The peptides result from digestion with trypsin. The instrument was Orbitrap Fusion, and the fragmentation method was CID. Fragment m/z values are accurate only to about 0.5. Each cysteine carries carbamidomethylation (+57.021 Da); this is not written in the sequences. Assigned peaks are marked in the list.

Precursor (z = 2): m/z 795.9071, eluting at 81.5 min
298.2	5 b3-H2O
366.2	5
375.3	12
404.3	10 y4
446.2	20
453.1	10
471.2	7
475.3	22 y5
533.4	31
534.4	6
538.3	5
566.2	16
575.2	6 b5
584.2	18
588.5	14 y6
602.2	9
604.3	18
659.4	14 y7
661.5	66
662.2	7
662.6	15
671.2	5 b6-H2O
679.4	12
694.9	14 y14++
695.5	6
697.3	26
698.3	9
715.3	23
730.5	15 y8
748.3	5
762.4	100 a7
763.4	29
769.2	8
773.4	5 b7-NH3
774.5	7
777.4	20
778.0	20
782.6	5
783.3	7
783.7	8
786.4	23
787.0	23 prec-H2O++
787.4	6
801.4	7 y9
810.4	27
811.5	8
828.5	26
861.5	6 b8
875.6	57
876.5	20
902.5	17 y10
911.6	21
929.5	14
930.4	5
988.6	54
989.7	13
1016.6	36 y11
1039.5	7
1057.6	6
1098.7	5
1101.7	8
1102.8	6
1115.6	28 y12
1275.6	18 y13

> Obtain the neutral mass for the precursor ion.
First m/z − 1.00728, then × 2: 1589.800 Da.

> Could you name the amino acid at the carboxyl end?
It is lysine (K).

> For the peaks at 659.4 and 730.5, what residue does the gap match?
The residue matching the gap of 71.1 is alanine (A), residue mass 71.0.

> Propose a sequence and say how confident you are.
1. TTLCVNTAAALAEAGK (very strong, 99%)